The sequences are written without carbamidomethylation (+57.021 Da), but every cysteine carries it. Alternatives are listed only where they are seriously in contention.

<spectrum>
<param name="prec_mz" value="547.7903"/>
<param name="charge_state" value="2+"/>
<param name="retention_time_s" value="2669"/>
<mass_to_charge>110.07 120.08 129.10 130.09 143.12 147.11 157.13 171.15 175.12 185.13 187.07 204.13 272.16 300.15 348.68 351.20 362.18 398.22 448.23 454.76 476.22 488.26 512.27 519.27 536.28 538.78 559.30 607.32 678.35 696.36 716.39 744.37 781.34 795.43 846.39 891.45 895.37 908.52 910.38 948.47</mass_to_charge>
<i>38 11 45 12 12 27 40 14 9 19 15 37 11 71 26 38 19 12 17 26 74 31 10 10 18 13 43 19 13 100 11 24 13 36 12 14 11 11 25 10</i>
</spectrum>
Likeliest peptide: ADLVHAHFGK 0.99
Bonds covered: 9 of 9
Observed mass: 1093.566 Da
Order taken from the database: none
Ion assignments:
- 147.11: y1
- 204.13: y2
- 351.20: y3
- 488.26: y4
- 559.30: y5
- 696.36: y6
- 348.68: y6^2+
- 795.43: y7
- 398.22: y7^2+
- 908.52: y8
- 454.76: y8^2+
- 512.27: y9^2+
- 187.07: b2
- 300.15: b3
- 536.28: b5
- 607.32: b6
- 744.37: b7
- 891.45: b8
- 948.47: b9
- 129.10: y1-18
- 130.09: y1-17
- 272.16: a3
- 716.39: a7
- 538.78: precursor-18^2+
- 110.07: immonium H
- 120.08: immonium F

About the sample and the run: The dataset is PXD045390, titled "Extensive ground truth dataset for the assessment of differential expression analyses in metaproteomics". Proteins were proteolysed with trypsin. Instrument: Orbitrap Exploris 480; fragmentation: HCD.